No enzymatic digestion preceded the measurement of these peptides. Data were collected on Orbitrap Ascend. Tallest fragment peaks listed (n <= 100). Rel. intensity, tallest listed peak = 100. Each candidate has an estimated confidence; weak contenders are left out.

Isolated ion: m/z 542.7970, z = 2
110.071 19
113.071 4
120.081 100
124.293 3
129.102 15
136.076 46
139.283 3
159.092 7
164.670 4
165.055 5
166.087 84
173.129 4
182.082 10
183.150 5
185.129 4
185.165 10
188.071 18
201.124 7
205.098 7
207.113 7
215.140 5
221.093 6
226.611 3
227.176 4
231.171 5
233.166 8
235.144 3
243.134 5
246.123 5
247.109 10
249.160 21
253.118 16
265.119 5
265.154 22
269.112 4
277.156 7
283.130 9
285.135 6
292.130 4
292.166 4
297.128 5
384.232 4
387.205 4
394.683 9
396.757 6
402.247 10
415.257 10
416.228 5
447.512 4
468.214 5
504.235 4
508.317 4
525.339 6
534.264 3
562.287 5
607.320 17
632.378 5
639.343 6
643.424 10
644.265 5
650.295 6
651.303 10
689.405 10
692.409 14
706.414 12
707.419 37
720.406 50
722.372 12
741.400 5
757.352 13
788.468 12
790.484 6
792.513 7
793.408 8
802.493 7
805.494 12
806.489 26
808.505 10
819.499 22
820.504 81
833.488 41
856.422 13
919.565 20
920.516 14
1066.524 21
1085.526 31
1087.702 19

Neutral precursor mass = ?
Take the m/z, subtract 1.00728, multiply what remains by 2, and you get 1083.579 Da.

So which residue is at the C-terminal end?
Phenylalanine, written F.

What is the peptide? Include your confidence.
KYLQVVGMF
Posterior probability: 0.90

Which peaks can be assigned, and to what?
120.08,immonium F
136.08,immonium Y
166.09,y1
292.17,b2
297.13,y2
387.21,int VVGM
632.38,b5
788.47,b7

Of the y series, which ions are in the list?
y1 and y2.